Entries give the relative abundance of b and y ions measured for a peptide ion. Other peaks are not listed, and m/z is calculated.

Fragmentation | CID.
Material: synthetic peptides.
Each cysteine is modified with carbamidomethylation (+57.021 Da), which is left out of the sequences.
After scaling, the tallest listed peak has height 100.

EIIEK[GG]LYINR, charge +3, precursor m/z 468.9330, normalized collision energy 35
BEGIN PEAKS
> (201.627 4) y3 2+
> (243.134 7) b2
> (283.158 34) y4 2+
> (289.162 20) y2
> (339.700 5) y5 2+
> (356.218 7) b3
> (402.246 100) y3
> (420.745 4) b6 2+
> (460.769 7) y6 2+
> (485.261 5) b4
> (502.277 5) b7 2+
> (525.291 12) y7 2+
> (558.819 1) b8 2+
> (565.309 86) y4
> (581.833 21) y8 2+
> (678.393 5) y5
END PEAKS

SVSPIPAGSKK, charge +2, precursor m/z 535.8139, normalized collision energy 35
BEGIN PEAKS
> (187.108 6) b2
> (274.140 7) b3
> (275.208 1) y2
> (350.721 2) y7 2+
> (399.248 14) y8 2+
> (442.764 100) y9 2+
> (484.277 3) b5
> (587.351 26) y6
> (700.435 2) y7
> (797.488 27) y8
> (884.520 19) y9
END PEAKS

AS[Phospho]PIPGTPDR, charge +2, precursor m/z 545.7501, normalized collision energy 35
BEGIN PEAKS
> (175.119 3) y1
> (239.043 2) b2
> (321.664 1) y6 2+
> (387.199 7) y3
> (426.732 9) y8 2+
> (449.180 53) b4
> (488.246 18) y4
> (510.232 3) y9 2+
> (642.321 100) y6
> (704.302 4) b7
> (852.457 3) y8
> (916.381 2) b9
END PEAKS

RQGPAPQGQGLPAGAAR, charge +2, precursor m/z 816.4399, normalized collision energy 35
BEGIN PEAKS
> (246.156 1) y2
> (285.167 4) b2
> (342.188 3) b3
> (374.215 5) y4
> (396.709 1) b8 2+
> (439.241 4) b4
> (445.252 2) y5
> (489.249 3) b10 2+
> (510.278 23) b5
> (542.305 34) y6
> (545.791 5) b11 2+
> (561.804 11) y12 2+
> (594.318 1) b12 2+
> (597.323 1) y13 2+
> (607.331 3) b6
> (629.836 2) b13 2+
> (645.849 2) y14 2+
> (655.389 8) y7
> (658.347 4) b14 2+
> (674.360 4) y15 2+
> (693.865 5) b15 2+
> (712.410 16) y8
> (729.384 12) b16 2+
> (735.390 17) b7
> (738.389 3) y16 2+
> (792.411 8) b8
> (840.469 5) y9
> (897.490 20) y10
> (920.470 17) b9
> (977.491 16) b10
> (1025.549 3) y11
> (1090.575 100) b11
> (1122.601 46) y12
> (1193.639 3) y13
> (1258.665 12) b13
> (1290.691 15) y14
> (1315.687 5) b14
> (1347.713 38) y15
> (1386.724 7) b15
> (1457.761 38) b16
> (1475.771 33) y16
END PEAKS

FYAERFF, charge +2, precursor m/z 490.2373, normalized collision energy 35
BEGIN PEAKS
> (166.086 3) y1
> (311.139 32) b2
> (313.155 2) y2
> (382.176 6) b3
> (407.698 3) b6 2+
> (416.703 3) y6 2+
> (469.256 5) y3
> (598.298 12) y4
> (667.320 3) b5
> (669.336 100) y5
> (814.388 7) b6
> (832.399 5) y6
END PEAKS

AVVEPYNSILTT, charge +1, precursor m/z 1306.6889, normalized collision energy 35
BEGIN PEAKS
> (648.356 1) y6
> (659.340 4) b6
> (773.383 10) b7
> (811.420 1) y7
> (860.415 19) b8
> (908.472 54) y8
> (973.499 64) b9
> (1037.515 20) y9
> (1086.583 87) b10
> (1136.583 8) y10
> (1187.631 100) b11
END PEAKS

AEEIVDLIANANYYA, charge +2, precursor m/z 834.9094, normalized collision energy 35
BEGIN PEAKS
> (253.118 5) y2
> (330.130 2) b3
> (416.182 2) y3
> (443.214 5) b4
> (530.225 6) y4
> (542.282 12) b5
> (601.262 9) y5
> (657.309 7) b6
> (715.305 21) y6
> (770.393 56) b7
> (786.342 100) y7
> (883.477 89) b8
> (899.426 45) y8
> (954.514 31) b9
> (1012.510 7) y9
> (1068.557 11) b10
> (1127.537 19) y10
> (1139.594 14) b11
> (1226.605 7) y11
> (1253.637 6) b12
> (1339.689 2) y12
> (1416.701 23) b13
END PEAKS

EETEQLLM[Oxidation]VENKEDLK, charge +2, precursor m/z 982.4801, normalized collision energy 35
BEGIN PEAKS
> (360.140 5) b3
> (375.224 4) y3
> (487.761 3) y8 2+
> (504.266 6) y4
> (561.279 2) y9 2+
> (617.241 2) b5
> (617.821 3) y10 2+
> (632.361 5) y5
> (674.363 3) y11 2+
> (730.325 6) b6
> (738.392 12) y12 2+
> (746.404 24) y6
> (795.372 4) b13 2+
> (843.409 17) b7
> (852.885 27) b14 2+
> (853.438 20) y14 2+
> (875.447 27) y7
> (909.427 11) b15 2+
> (917.959 2) y15 2+
> (974.515 100) y8
> (990.445 4) b8
> (1089.513 16) b9
> (1121.551 38) y9
> (1218.556 10) b10
> (1234.635 39) y10
> (1347.719 25) y11
> (1460.694 3) b12
> (1475.777 6) y12
> (1589.736 7) b13
> (1704.763 56) b14
> (1705.868 34) y14
> (1817.847 11) b15
> (1834.910 1) y15
END PEAKS

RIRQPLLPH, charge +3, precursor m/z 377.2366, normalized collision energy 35
BEGIN PEAKS
> (156.077 18) y1
> (213.650 5) b3 2+
> (253.130 8) y2
> (277.680 6) b4 2+
> (288.679 3) y5 2+
> (326.206 2) b5 2+
> (366.214 5) y3
> (382.748 11) b6 2+
> (426.294 4) b3
> (430.759 3) y7 2+
> (439.290 90) b7 2+
> (479.298 6) y4
> (487.301 2) y8 2+
> (487.817 100) b8 2+
> (576.350 2) y5
END PEAKS